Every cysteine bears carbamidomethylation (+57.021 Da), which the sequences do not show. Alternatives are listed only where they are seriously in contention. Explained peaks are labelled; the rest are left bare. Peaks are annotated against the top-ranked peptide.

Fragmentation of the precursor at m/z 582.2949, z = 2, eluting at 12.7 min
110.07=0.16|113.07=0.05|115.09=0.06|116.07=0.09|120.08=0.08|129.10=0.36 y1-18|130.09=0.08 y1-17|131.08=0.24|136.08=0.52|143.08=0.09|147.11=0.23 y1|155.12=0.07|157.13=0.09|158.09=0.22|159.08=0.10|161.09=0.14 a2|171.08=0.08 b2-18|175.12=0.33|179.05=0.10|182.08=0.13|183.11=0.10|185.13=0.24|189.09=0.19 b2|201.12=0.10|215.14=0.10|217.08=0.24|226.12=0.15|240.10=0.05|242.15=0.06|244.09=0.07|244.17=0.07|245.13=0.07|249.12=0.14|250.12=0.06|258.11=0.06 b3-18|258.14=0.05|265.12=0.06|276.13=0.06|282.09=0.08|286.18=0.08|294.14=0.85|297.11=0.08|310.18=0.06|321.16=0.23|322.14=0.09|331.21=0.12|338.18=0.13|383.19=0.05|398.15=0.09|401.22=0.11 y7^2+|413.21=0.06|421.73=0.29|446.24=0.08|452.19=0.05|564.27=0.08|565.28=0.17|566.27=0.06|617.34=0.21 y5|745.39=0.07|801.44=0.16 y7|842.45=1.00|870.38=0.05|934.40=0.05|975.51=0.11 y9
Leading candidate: STSSPSEEIVK, probability 0.90
Modifications: none
Share of listed intensity explained: 18%
Observed mass: 1162.575 Da
Order taken from the database: S1-T2, P5-S6, E7-V10

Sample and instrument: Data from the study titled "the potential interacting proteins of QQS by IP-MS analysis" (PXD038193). Taxon: Arabidopsis thaliana. The protein sample was treated with trypsin for digestion. Tandem mass spectra were obtained on LTQ by means of HCD fragmentation.